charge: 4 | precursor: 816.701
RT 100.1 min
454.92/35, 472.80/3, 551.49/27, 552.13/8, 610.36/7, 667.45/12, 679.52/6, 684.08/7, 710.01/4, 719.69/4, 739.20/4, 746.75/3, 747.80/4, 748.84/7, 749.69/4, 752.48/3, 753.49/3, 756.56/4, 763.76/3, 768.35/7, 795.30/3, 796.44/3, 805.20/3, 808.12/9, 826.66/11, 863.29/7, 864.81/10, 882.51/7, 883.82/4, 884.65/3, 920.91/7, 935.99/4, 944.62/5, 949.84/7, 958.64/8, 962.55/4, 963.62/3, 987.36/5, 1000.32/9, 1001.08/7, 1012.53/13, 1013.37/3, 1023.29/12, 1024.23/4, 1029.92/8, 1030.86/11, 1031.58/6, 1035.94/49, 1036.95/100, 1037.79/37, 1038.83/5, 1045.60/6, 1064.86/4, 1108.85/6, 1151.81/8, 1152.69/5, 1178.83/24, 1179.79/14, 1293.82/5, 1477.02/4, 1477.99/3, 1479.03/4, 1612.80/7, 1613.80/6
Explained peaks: 454.92 -> y5++; 826.66 -> y9++; 949.84 -> y11++; 1000.32 -> y12++; 667.45 -> y12+++; 1064.86 -> y13++; 1151.81 -> y15++; 679.52 -> b4; 962.55 -> b7; 684.08 -> b11++; 1612.80 -> b13; 1023.29 -> b14++; 1178.83 -> b17++; 944.62 -> b7-H2O; 1031.58 -> b8-H2O; 963.62 -> b7 iso1; 1613.80 -> b13 iso1
Rank 1: (tmtpro)-SISSPSVSSETMDK(tmtpro)PVDLSTRK(tmtpro)
Assignment confidence: 0.99
PTMs: a TMTpro tag on the N-terminus, a TMTpro tag on K14 and a TMTpro tag on K22
Monoisotopic mass: 3262.7900 Da
Explained intensity: 27%
Bonds covered: 8 of 21
Measured neutral mass: 3262.775 Da

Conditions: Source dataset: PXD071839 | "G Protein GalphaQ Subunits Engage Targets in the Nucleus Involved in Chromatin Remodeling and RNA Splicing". The sample derives from Homo sapiens. Recorded for this sample: strain: HEK293A; material: cells; extract: streptavidin pulldown of biotinylated proteins; multiplexed conditions: Galphaq(Q209L)-TurboID, Galphaq(wild type)-TurboID, TurboID-CaaX control. Digestion of the proteins employed trypsin. These are CID spectra acquired on Orbitrap Fusion. Fragments were measured at unit resolution, so match them within 0.5 m/z.